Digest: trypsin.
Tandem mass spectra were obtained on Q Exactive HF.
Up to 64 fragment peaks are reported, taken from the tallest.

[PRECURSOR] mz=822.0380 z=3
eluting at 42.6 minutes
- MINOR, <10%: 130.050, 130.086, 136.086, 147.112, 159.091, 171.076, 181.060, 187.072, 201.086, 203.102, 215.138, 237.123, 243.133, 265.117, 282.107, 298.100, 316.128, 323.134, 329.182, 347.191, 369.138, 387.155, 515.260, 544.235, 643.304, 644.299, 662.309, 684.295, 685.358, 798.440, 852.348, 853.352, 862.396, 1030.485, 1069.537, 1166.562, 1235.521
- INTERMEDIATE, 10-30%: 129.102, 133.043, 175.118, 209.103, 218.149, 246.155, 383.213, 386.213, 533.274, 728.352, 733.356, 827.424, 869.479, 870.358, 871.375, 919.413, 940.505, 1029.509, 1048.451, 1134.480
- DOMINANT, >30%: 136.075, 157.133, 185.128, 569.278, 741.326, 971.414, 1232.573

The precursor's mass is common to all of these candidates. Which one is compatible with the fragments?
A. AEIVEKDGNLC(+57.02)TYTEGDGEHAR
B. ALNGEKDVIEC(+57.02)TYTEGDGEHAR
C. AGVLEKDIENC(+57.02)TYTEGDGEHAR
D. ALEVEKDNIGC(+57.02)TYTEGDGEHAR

The answer is ALNGEKDVIEC(+57.02)TYTEGDGEHAR, option B. The number of matched b and y ions is 13 for A, 16 for B, 12 for C and 13 for D.

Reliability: near certain
Identified fragments: 133.043 is immonium C(cam) | 136.075 is immonium Y | 157.133 is a2 | 175.118 is y1 | 185.128 is b2 | 187.072 is internal-GE | 209.103 is internal-HA | 215.138 is internal-IE-CO | 237.123 is internal-TY-CO | 243.133 is internal-IE | 246.155 is y2 | 265.117 is internal-TY | 383.213 is y3 | 569.278 is y5 | 684.295 is y6 | 728.352 is b7 | 741.326 is y7 | 827.424 is b8 | 852.348 is y8-H2O | 853.352 is y8-NH3 | 862.396 is b15^2+ | 870.358 is y8 | 940.505 is b9 | 971.414 is y9 | 1069.537 is b10 | 1134.480 is y10 | 1235.521 is y11
Probably co-isolated: SFNEHC(+57.02)AIGIEPNR (2+), giving 386.213 is y3 | 685.358 is y6 | 798.440 is y7 | 869.479 is y8 | 1029.509 is y9 | 1166.562 is y10